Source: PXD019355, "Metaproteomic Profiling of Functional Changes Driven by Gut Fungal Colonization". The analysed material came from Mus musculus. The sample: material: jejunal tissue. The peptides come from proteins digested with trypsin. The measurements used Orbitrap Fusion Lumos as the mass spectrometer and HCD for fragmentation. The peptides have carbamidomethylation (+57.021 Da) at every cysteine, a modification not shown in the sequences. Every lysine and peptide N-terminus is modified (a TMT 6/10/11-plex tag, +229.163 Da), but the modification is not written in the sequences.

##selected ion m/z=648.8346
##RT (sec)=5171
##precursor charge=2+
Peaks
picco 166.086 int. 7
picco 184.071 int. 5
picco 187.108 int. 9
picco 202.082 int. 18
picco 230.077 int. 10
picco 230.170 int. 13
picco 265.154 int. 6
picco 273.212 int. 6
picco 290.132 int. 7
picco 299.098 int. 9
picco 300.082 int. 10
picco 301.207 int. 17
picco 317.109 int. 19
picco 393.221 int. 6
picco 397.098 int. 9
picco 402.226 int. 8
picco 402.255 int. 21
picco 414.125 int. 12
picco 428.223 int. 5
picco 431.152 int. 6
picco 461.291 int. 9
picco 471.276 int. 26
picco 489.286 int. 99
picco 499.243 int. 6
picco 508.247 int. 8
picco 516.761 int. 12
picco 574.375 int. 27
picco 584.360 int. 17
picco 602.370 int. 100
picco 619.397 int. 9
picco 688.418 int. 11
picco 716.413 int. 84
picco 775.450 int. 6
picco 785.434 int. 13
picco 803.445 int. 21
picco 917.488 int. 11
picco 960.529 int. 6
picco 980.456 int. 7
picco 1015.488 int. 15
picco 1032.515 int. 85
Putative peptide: ATSLNSNDVF, 0.99
Monoisotopic mass: 1295.6560 Da | Mass error: -1.1 ppm | Share of listed intensity explained: 85% | Backbone bonds with an ion: 9 of 9 | Measured neutral mass: 1295.655 Da | Stretches of unproven order: none
Labelled peaks: 602.370 b4 | 489.286 b3 | 1032.515 b8 | 716.413 b5 | 574.375 a4 | 471.276 b3-H2O | 803.445 b6 | 402.255 b2 | 317.109 internal-SND | 202.082 internal-NS | 584.360 b4-H2O | 301.207 b1 | 1015.488 b8-NH3 | 785.434 b6-H2O | 230.170 whole tag | 688.418 a5 | 917.488 b7 | 230.077 internal-ND | 461.291 a3 | 299.098 internal-SND-H2O | 166.086 y1 | 431.152 internal-NSND | 775.450 a6 | 273.212 a1 | 265.154 y2 | 184.071 internal-NS-H2O